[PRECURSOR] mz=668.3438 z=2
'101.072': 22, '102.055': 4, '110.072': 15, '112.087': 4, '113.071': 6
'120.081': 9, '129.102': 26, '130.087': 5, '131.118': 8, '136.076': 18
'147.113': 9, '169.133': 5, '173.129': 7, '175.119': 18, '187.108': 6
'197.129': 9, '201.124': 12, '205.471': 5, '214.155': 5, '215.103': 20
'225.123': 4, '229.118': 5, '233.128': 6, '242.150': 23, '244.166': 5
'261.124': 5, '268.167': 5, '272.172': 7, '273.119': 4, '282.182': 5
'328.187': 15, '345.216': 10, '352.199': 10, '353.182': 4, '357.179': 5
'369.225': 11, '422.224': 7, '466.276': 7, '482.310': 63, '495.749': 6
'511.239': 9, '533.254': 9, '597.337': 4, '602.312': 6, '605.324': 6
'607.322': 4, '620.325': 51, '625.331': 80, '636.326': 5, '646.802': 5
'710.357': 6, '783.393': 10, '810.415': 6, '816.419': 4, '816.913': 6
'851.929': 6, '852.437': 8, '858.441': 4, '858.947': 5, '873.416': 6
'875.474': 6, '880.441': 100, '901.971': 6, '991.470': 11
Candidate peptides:
- VDLQPYPTSSTK | almost certain, 99%
Modifications: none
Elemental formula: C59H94N14O21
Theoretical neutral mass: 1334.6718 Da
Matched intensity: 40%
Bonds covered: 7 of 11
Protein match: Angiogenic factor with G patch and FHA domains 1 (AGGF1, Q8N302)
Location: 256-267
Peak identities: [(101.072, "immonium Q"), (129.102, "y1-H2O"), (130.087, "y1-NH3"), (136.076, "immonium Y"), (147.113, "y1"), (187.108, "a2"), (215.103, "b2"), (328.187, "b3"), (357.179, "internal-DLQ"), (422.224, "y4"), (495.749, "y9-H2O++"), (602.312, "y6-H2O"), (620.325, "y6"), (783.393, "y7"), (880.441, "y8"), (991.470, "y9-NH3")]

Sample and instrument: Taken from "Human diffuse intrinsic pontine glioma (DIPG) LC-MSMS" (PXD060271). Taxon: Homo sapiens. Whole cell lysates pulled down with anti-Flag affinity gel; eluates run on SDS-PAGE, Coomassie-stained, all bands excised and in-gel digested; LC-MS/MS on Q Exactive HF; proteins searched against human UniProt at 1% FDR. Enzyme: trypsin. Instrument: Q Exactive HF (fragmentation by HCD).